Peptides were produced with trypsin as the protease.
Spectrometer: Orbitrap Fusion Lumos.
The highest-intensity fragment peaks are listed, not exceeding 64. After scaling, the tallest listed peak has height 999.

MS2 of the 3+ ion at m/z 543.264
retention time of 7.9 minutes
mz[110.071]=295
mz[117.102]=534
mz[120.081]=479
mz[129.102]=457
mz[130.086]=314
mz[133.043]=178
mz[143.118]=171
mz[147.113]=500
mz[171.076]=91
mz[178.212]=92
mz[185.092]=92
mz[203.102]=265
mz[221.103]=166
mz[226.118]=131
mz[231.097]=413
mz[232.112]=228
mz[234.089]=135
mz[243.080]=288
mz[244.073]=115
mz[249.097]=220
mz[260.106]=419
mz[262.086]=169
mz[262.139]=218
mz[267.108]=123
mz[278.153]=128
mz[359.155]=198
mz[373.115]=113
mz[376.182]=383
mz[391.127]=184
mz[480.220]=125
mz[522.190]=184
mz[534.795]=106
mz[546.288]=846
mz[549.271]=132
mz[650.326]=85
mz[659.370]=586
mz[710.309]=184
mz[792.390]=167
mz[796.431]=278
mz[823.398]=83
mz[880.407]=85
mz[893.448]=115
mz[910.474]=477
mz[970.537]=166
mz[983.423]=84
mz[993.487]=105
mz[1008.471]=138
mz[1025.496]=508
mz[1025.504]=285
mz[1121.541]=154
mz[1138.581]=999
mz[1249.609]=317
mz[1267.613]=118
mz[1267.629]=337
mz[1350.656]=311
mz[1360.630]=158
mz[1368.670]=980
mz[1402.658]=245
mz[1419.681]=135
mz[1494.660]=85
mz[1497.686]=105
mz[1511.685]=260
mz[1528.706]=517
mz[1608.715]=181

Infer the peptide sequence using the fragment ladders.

For the precursor at m/z 543.264 in charge state 3+, the neutral mass is 1626.770 Da.

Reading from the C-terminal end, the y series starts at water plus a proton (19.018):
y1 147.113: +128.095 = K
y2 262.139: +115.026 = D
y3 376.182: +114.043 = N
y5 546.288: +170.106 = perhaps A + V, or G + L/I (order unknown)
y6 659.370: +113.082 = L/I
y7 796.431: +137.061 = H
y8 910.474: +114.043 = N
y9 1025.504: +115.030 = D
y10 1138.581: +113.077 = L/I
y11 1267.629: +129.048 = E
y12 1368.670: +101.041 = T
y13 1528.706: +160.036 = C(+57.02)
Subtract the last y ion from the whole peptide (MH+): 99.07 = V

What the steps support is VC(cam)TELDNHL<170.106>NDK; they leave the rest open. Leu and Ile weigh the same, so both are written L.

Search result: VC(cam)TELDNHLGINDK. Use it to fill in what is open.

- GI: calculated 170.106, observed 170.106
Calculated mass 1626.767 Da; observed 1626.770 Da.

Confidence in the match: 99%
Assignments: 110.07 is Imm-H | 129.10 is y(1)-H2O | 130.09 is y(1)-NH3 | 133.04 is Imm-C(cam) | 147.11 is y(1) | 203.10 is internal-TE-CO | 231.10 is internal-TE | 232.11 is a(2) | 234.09 is internal-C(cam)T-CO | 244.07 is internal-C(cam)T-H2O | 260.11 is b(2) | 262.09 is internal-C(cam)T | 262.14 is y(2) | 359.16 is y(3)-NH3 | 373.12 is internal-C(cam)TE-H2O | 376.18 is y(3) | 391.13 is internal-C(cam)TE | 480.22 is internal-LDNH | 546.29 is y(5) | 659.37 is y(6) | 796.43 is y(7) | 893.45 is y(8)-NH3 | 910.47 is y(8) | 1008.47 is y(9)-NH3 | 1025.50 is y(9) | 1138.58 is y(10) | 1249.61 is y(11)-H2O | 1267.63 is y(11) | 1350.66 is y(12)-H2O | 1368.67 is y(12) | 1511.69 is y(13)-NH3 | 1528.71 is y(13)